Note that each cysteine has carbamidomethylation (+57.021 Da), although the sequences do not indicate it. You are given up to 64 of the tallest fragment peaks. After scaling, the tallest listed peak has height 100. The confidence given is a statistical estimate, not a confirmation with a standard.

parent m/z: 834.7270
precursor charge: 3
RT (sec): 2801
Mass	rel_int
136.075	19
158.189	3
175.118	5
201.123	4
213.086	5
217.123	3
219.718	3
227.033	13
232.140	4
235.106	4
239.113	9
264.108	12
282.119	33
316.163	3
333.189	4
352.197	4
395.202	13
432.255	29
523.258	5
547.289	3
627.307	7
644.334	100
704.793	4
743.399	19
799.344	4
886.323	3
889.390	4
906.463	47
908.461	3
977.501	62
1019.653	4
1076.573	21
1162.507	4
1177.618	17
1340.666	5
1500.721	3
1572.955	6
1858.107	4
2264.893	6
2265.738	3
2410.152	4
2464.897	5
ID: [Carbamyl]-THIQDNHDGTYTVAYVPDVTGR (probable)
Modified residues: carbamylation on the N-terminus
Monoisotopic mass: 2501.1571 Da
Error: +0.8 ppm
Cleavages seen: 16 of 21
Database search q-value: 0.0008
Taxon: Homo sapiens
Observed mass: 2501.159 Da
Order taken from the database: T1-H2, D5-H7, D8-T10
Labelled peaks: [(175.118, "y1"), (232.140, "y2"), (333.189, "y3"), (432.255, "y4"), (547.289, "y5"), (644.334, "y6"), (743.399, "y7"), (906.463, "y8"), (977.501, "y9"), (1076.573, "y10"), (1177.618, "y11"), (1340.666, "y12"), (282.119, "b2"), (395.202, "b3"), (523.258, "b4"), (889.390, "b7"), (316.163, "y3-17"), (627.307, "y6-17"), (264.108, "b2-18"), (704.793, "b12-18^2"), (201.123, "int. TV"), (213.086, "int. PD"), (235.106, "int. AY"), (136.075, "immonium Y")]

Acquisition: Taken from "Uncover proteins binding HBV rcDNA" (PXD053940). Material from Homo sapiens was analysed. Recorded for this sample: strain: HepG2-NTCP-K7; material: cell extract; time: 5 min; extract: streptavidin bead pull-down, urea elution. The protease used was trypsin. Tandem mass spectra were obtained on Orbitrap Exploris 480 by means of HCD fragmentation.